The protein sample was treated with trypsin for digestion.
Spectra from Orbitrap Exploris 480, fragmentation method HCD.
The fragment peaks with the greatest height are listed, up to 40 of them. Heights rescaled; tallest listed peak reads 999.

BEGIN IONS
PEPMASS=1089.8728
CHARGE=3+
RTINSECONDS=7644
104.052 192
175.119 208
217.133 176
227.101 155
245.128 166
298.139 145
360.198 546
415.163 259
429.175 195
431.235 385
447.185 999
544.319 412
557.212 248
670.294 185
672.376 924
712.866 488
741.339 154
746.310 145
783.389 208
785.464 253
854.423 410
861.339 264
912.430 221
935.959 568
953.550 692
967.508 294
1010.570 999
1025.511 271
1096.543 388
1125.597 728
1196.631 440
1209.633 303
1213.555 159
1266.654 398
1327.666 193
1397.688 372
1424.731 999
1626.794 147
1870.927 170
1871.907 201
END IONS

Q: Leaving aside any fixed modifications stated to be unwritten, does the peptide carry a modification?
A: No, nothing to report.

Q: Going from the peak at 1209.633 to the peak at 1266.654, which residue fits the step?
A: The distance between the peaks is 57.021, which fits the residue mass of glycine (G), 57.021.

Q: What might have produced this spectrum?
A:
* ALPEAGSDIIELGMPFSDPMADGPAIQLAGQR	firm

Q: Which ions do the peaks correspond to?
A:
104.052,imm(M)
175.119,y1+
217.133,int(PF-CO)
227.101,int(PE)
245.128,int(PF)
298.139,int(PEA)
360.198,y3+
415.163,int(DPMA)
431.235,y4+
447.185,int(PFSD)
544.319,y5+
672.376,y6+
712.866,y14++
741.339,b8+
785.464,y7+
854.423,b9+
935.959,y18++
953.550,y9+
967.508,b10+
1010.570,y10+
1096.543,b11+
1125.597,y11+
1196.631,y12+
1209.633,b12+
1266.654,b13+
1327.666,y13+
1397.688,b14+
1424.731,y14+
1626.794,y16+